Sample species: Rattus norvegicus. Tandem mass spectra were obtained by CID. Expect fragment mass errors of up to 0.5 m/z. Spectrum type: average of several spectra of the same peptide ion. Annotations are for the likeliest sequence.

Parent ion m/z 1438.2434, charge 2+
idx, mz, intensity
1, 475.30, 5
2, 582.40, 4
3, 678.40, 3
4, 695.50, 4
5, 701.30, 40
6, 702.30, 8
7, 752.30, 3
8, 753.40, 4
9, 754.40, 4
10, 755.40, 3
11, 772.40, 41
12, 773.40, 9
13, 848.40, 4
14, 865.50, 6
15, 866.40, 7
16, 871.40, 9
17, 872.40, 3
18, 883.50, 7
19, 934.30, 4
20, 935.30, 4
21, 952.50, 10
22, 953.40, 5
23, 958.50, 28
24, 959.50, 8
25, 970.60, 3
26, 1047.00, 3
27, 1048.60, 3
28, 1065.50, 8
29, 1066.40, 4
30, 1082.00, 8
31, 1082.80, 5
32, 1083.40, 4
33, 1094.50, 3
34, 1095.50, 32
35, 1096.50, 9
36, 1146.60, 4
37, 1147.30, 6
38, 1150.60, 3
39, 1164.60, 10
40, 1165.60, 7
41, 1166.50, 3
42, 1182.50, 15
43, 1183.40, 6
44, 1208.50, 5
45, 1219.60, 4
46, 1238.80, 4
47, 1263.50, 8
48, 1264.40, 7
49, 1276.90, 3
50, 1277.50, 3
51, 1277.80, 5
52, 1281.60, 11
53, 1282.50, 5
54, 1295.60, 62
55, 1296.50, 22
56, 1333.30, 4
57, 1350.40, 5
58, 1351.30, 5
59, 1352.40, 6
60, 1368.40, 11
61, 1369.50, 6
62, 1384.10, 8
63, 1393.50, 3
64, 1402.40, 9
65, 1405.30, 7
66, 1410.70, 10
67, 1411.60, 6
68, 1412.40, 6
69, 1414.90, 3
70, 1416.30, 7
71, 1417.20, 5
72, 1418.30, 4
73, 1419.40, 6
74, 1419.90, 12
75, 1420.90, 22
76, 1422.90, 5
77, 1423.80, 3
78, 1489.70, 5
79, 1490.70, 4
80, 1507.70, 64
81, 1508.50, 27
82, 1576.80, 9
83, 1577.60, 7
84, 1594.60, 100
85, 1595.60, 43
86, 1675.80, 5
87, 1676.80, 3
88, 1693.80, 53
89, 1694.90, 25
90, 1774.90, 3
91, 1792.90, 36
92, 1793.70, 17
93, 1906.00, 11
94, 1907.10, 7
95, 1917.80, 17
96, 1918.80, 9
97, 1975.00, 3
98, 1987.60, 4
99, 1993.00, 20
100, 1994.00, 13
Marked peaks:
y15: 1594.60
y14: 1507.70
y12: 1295.60
y16: 1693.80
y15 isotope: 1595.60
y7: 772.40
y6: 701.30
y17: 1792.90
y10: 1095.50
y9: 958.50
y14 isotope: 1508.50
y16 isotope: 1694.90
y12 isotope: 1296.50
y19: 1993.00
b19: 1917.80
b12 or y23 2+: 1182.50
y19 isotope: 1994.00
y18: 1906.00
b13: 1281.60
y13: 1410.70
b12-H2O: 1164.60
b10-H2O: 952.50
y10 isotope: 1096.50
y8: 871.40
y7 isotope: 773.40
b19 isotope: 1918.80
y15-H2O: 1576.80
y9 isotope: 959.50
b11-H2O: 1065.50
b13-H2O: 1263.50
y6 isotope: 702.30
y21 2+: 1082.00
b13-H2O isotope: 1264.40
y18 isotope: 1907.10
b9-NH3: 866.40
b9: 883.50
b9-H2O: 865.50
y13 isotope: 1411.60
y26 2+: 1352.40
y4: 475.30
y11: 1208.50
y14-H2O: 1489.70
y16-H2O: 1675.80
b13 isotope: 1282.50
b11-H2O isotope: 1066.40
y22 2+: 1146.60
b7-H2O: 695.50
b11: 1083.40
b8-NH3: 753.40
y24 2+: 1238.80
b8-H2O: 752.30
b10: 970.60
y19-H2O: 1975.00
y17-H2O: 1774.90
y8 isotope: 872.40
Suggested sequence: TANLLAEGLSLVVSPDSIHSVAPENEGR (near certain, 99%)
Monoisotopic mass: 2874.4723 Da
Protein match: Transmembrane protein 43 (Tmem43, Q5XIP9)